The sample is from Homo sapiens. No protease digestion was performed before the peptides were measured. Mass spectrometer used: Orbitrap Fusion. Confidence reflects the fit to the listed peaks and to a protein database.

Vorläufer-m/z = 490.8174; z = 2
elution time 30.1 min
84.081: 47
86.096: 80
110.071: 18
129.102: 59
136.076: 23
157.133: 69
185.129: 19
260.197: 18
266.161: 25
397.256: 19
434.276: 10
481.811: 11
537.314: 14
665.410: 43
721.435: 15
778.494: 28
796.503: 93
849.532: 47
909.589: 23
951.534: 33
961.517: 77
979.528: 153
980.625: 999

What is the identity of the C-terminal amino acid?
That is leucine or isoleucine (L/I).

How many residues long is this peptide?
Length: 9 residues.

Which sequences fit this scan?
ALGTKIHKL
Assignment confidence: 0.99

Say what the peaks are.
m/z 260.197: y2+ +KL
m/z 397.256: y3+ +H
m/z 796.503: y7+
m/z 909.589: y8+ +L
m/z 185.129: b2+ +AL
m/z 721.435: b7+
m/z 849.532: b8+ +K
m/z 778.494: y7-H2O+
m/z 157.133: a2+
m/z 481.811: prec-H2O++
m/z 980.625: prec+
m/z 84.081: K-NH3 immonium
m/z 86.096: L/I immonium
m/z 110.071: H immonium

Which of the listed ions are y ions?
y2, y3, y7 and y8.

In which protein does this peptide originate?
Centromere protein O (CENPO, Q9BU64), residues 47 to 55.

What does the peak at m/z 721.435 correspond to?
m/z 721.435 is due to b7+, that is, the first 7 residues (ALGTKIH), charge 1+.